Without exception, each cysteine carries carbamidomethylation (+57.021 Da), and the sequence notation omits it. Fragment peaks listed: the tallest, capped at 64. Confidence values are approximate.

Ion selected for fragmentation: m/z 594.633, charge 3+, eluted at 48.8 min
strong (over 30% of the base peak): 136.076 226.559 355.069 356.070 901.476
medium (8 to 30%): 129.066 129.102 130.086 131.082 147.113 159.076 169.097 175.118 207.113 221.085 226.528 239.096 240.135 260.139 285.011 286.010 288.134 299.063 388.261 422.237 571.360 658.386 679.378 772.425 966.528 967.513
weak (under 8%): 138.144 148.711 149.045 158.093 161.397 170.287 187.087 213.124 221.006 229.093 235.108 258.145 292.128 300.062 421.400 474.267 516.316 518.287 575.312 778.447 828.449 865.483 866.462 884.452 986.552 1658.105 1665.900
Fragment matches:
mz,ion
147.113,y1
388.261,y3
516.316,y4
679.378,y5
778.447,y6
865.483,y7
966.528,y8
159.076,b2
258.145,b3
129.102,y1-H2O
130.086,y1-NH3
240.135,b3-H2O
131.082,a2
136.076,Imm-Y
Likeliest peptide: SAVNNMAQTSVYQLQK
Estimated confidence: secure, 99%
Modified residues: none; Intensity explained: 27%; Bond coverage: 9 of 15; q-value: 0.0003; Observed mass: 1780.877 Da; Residues whose order the peaks leave open: S1-A2, N4-Q8, L14-Q15

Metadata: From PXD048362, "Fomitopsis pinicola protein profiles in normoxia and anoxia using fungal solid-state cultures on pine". Origin (species): Fomitopsis pinicola. Enzymatic digestion was performed using trypsin. Note that the instrument was Orbitrap Exploris 480.